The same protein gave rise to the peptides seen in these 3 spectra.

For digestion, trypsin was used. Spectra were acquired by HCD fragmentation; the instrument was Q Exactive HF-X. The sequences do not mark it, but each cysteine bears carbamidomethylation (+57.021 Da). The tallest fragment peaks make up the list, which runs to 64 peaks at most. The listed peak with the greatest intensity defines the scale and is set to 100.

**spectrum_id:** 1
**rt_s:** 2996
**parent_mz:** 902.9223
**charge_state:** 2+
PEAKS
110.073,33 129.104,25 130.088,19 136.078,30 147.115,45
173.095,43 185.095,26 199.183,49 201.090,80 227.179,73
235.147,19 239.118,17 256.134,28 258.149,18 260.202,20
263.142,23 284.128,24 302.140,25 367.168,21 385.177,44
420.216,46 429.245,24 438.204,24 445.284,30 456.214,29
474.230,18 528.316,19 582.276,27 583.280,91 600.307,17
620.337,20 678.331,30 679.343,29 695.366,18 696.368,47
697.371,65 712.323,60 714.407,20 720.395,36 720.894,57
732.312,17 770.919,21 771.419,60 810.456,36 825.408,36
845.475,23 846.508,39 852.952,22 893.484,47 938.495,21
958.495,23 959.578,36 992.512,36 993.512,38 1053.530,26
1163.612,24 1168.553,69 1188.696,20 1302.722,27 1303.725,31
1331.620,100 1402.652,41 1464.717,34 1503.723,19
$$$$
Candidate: AETTAYDDLIEYGSEK
ID confidence: near certain
Alternatives: nothing close
Ions assigned: 129.104 y1-H2O, 130.088 y1-NH3, 136.078 imm. Y, 147.115 y1, 173.095 a2, 201.090 b2, 258.149 y2-H2O, 284.128 b3-H2O, 302.140 b3, 385.177 b4-H2O, 420.216 y4, 456.214 b5-H2O, 474.230 b5, 583.280 y5, 712.323 y6, 825.408 y7, 938.495 y8, 1053.530 y9, 1168.553 y10, 1331.620 y11, 1402.652 y12, 1503.723 y13

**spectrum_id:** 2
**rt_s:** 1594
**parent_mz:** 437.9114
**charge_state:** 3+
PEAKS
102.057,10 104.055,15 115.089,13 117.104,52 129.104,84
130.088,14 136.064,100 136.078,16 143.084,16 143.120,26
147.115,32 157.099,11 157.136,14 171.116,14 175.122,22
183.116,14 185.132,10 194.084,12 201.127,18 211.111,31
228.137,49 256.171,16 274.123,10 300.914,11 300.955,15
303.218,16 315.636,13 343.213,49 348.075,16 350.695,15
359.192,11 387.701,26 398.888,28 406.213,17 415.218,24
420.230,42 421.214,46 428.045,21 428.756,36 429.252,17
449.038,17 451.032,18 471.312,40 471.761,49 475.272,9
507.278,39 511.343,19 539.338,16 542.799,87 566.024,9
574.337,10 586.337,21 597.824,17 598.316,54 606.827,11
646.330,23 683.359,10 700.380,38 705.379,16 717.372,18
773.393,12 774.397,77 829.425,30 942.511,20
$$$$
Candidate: VQAALENDKPAR
ID confidence: near certain
Alternatives: nothing close
Ions assigned: 102.057 imm. E, 175.122 y1, 211.111 b2-NH3, 228.137 b2, 256.171 internal AAL, 343.213 y3, 350.695 y6(2+), 406.213 y7-H2O(2+), 415.218 y7(2+), 471.312 y4, 471.761 y8(2+), 507.278 y9(2+), 542.799 y10(2+), 586.337 y5, 597.824 y11-H2O(2+), 598.316 y11-NH3(2+), 606.827 y11(2+), 683.359 y6-NH3, 700.380 y6, 829.425 y7, 942.511 y8

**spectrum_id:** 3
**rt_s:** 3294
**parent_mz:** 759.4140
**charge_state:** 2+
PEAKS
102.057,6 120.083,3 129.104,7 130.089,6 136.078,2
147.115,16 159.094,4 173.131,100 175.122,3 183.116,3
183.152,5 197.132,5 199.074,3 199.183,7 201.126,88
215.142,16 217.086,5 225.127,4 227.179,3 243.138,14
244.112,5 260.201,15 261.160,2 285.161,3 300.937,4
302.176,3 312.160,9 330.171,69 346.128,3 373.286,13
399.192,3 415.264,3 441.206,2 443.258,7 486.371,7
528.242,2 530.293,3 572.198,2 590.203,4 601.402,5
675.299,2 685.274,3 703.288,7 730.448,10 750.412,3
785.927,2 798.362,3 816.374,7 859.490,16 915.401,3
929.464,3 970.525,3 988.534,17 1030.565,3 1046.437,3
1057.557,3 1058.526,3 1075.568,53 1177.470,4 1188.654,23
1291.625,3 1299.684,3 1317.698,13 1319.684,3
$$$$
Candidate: SLELSEEEDIILK
ID confidence: near certain
Alternatives: nothing close
Ions assigned: 102.057 imm. E, 129.104 y1-H2O, 130.089 y1-NH3, 147.115 y1, 173.131 a2, 183.116 b2-H2O, 199.074 internal SE-H2O, 199.183 internal II-CO, 201.126 b2, 215.142 internal LE-CO, 217.086 internal SE, 225.127 internal LE-H2O, 227.179 internal II, 243.138 internal LE, 260.201 y2, 302.176 a3, 312.160 b3-H2O, 330.171 b3, 346.128 internal SEE, 373.286 y3, 415.264 a4, 443.258 b4, 486.371 y4, 530.293 b5, 601.402 y5, 730.448 y6, 750.412 precursor-H2O(2+), 859.490 y7, 970.525 y8-H2O, 988.534 y8, 1057.557 y9-H2O, 1075.568 y9, 1188.654 y10, 1299.684 y11-H2O, 1317.698 y11

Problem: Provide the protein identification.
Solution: Ribosome-binding ATPase YchF (engD, A0A1D2KFK5, Brochothrix thermosphacta).

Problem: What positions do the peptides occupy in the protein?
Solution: VQAALENDKPAR (168-179), SLELSEEEDIILK (180-192), AETTAYDDLIEYGSEK (322-337).

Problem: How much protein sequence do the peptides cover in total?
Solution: In residues: 41 of 366, or 11%.